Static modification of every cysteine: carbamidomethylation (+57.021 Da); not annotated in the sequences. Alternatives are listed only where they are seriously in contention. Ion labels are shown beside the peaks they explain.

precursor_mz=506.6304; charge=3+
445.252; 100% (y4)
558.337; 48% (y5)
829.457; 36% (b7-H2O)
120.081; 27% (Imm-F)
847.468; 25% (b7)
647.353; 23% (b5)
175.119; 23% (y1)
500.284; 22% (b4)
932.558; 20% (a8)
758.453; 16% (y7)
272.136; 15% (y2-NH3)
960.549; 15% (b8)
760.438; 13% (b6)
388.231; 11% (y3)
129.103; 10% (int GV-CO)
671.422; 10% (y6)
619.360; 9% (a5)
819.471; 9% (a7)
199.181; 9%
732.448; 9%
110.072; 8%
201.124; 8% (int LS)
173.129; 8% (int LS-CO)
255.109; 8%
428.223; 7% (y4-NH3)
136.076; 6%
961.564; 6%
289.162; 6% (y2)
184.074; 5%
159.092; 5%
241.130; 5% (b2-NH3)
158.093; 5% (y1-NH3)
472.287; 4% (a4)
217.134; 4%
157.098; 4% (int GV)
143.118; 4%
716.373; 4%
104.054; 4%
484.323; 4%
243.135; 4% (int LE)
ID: TRLEFLSLIGVNR (0.99)
Modifications: none | Theoretical neutral mass: 1516.8726 Da | Precursor mass error: -2.1 ppm | Cleavages seen: 9 of 12

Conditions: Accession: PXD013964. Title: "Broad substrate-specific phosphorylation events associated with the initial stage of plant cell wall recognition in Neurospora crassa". Sample from Neurospora crassa. Sample conditions: strain: FGSC 2489; genotype: wild type; medium: Vogel's salts, pre-grown on 2% sucrose; treatment: D-galacturonic acid + L-rhamnose; dose: 1 mM each; time: 2 minute. Proteins were subjected to digestion with trypsin. Instrument used: Q Exactive.